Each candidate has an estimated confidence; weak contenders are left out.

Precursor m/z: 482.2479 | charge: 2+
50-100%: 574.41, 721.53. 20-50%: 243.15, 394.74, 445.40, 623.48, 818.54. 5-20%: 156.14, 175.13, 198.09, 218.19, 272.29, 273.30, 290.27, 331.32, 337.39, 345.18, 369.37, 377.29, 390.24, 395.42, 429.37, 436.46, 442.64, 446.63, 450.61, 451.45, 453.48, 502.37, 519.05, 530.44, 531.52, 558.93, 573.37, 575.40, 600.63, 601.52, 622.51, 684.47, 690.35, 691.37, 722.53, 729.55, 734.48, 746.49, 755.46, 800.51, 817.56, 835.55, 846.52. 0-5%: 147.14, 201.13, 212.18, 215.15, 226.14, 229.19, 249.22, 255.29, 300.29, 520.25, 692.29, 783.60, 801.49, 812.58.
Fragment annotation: 147.14 y1 +K | 218.19 y2 +A | 331.32 y3 +L | 445.40 y4 +N | 574.41 y5 +E | 721.53 y6 +F | 835.55 y7 +N | 243.15 b2 +(cam)-AN | 390.24 b3 +F | 746.49 b6 +ENL | 818.54 y7-NH3 | 226.14 b2-NH3 | 800.51 b7-NH3 | 215.15 a2 | 575.40 y5 M+1 | 722.53 y6 M+1 | 801.49 b7-NH3 M+1
Hits:
1. (cam)-ANFENLAK (moderate, 65%)
2. other (very weak, 35%)

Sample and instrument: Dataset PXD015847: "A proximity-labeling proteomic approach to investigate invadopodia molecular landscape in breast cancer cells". The sample is from Homo sapiens. Recorded for this sample: strain: MDA-MB-231; material: cells; extract: avidin pulldown of biotinylated proteins. The proteins had been digested by trypsin. The spectra were recorded on LTQ Orbitrap Velos. Fragments were measured at unit resolution, so match them within 0.5 m/z.